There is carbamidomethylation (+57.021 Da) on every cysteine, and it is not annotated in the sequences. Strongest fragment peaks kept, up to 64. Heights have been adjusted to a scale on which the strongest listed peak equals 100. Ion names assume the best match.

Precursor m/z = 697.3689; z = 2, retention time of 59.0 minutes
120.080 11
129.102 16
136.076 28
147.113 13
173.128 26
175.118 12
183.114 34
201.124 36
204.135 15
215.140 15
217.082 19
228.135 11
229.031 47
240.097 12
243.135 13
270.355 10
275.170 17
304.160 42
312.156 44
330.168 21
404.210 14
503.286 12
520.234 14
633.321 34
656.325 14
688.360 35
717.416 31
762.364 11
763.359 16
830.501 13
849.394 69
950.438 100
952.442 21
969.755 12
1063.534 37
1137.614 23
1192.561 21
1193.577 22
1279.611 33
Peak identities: 129.102 = y1-H2O+, 136.076 = Y immonium, 147.113 = y1+, 204.135 = y2+, 240.097 = b2-NH3+, 275.170 = y3+, 404.210 = y4+, 503.286 = y5+, 688.360 = precursor-H2O++, 717.416 = y7+, 830.501 = y8+, 1137.614 = y11+
Best candidate: QQGSYILTVEAGK
ID confidence: 99%
PTMs: none
Mass error: -1.2 ppm
Intensity explained: 23%
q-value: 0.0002
Protein's organism: Homo sapiens
Measured neutral mass: 1392.723 Da
Probably mixed in: ISELTSELTDER/2 at m/z 696.85, with 175.118 = y1+, 201.124 = b2+, 304.160 = y2+, 330.168 = b3+, 520.234 = y4+, 633.321 = y5+, 762.364 = y6+, 849.394 = y7+, 950.438 = y8+, 1063.534 = y9+, 1279.611 = y11+

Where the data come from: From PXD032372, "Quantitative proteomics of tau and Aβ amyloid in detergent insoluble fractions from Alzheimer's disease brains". Organism(s): Homo sapiens. Experimental condition: material: frontal cortex; clinical group: Alzheimer's disease. Proteolysis: trypsin. Spectra were acquired by HCD fragmentation; the instrument was Orbitrap Eclipse.